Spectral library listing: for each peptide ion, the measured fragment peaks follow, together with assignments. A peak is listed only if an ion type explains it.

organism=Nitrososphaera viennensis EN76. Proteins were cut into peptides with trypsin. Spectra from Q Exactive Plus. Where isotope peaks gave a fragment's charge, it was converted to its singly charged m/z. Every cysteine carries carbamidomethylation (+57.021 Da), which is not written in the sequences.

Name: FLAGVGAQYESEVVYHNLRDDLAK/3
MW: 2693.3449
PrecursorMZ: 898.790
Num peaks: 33
200.140 3 y2-H2O
228.135 7 internal NL
233.165 77 a2
242.150 3 internal LAG
257.124 7 internal GAQ
261.160 45 b2
313.224 4 y3-H2O
331.233 7 y3
332.198 9 b3
361.222 3 a4
389.218 12 b4
446.259 2 y4
460.292 17 a5
488.284 3 b5
829.928 6 y14++
944.521 9 y8
1081.573 13 y9
1145.063 2 y20-NH3++
1209.099 2 y22-NH3++
1244.638 23 y10
1343.717 8 y11
1442.788 7 y12
1658.847 8 y14
1787.896 11 y15
1950.957 38 y16
2060.986 13 y17-H2O
2079.000 21 y17
2150.064 13 y18
2189.049 12 y19-H2O
2207.075 100 y19
2306.137 7 y20
2363.161 36 y21
2434.197 58 y22
Posterior probability: 99%